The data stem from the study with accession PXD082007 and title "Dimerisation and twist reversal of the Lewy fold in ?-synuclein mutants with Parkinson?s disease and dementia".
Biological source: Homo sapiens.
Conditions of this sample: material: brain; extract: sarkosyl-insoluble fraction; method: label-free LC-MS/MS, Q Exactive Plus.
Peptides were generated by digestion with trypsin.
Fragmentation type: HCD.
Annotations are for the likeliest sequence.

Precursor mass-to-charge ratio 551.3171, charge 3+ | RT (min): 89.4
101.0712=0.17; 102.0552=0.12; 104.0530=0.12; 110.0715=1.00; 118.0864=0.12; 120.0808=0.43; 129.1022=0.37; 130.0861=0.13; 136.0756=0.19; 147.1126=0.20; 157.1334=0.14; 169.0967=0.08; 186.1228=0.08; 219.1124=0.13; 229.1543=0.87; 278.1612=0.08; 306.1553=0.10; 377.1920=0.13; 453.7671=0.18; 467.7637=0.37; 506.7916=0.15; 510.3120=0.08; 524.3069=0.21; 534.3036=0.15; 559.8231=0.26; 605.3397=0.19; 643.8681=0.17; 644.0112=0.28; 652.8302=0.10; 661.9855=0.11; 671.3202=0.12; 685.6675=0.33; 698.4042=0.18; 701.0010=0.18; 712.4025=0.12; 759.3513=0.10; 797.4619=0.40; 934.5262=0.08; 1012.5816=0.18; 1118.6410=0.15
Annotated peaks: 229.1543 y_2 +PL, 534.3036 y_5 +PAH, 605.3397 y_6 +A, 797.4619 b_8, 934.5262 b_9 +H, 467.7637 b_9++, 524.3069 b_10++ +L, 1118.6410 b_11 +A, 559.8231 b_11++, 643.8681 b_13++ +PA, 712.4025 b_14++ +H, 157.1334 a_2, 169.0967 AP internal, 306.1553 PAH internal, 377.1920 APAH internal, 101.0712 Q immonium, 110.0715 H immonium
Proposed sequence: AISRAGLQHLAPAHPL
Conf.: 0.90
Alternatives: nothing close
Modifications: none
Theoretical neutral mass: 1650.9318 Da
Precursor mass error: -1.4 ppm
Explained intensity: 54%
Backbone bonds with an ion: 6 of 15
Protein: Diacylglycerol kinase iota (DGKI, O75912)
Protein positions: 136-151
Observed mass: 1650.929 Da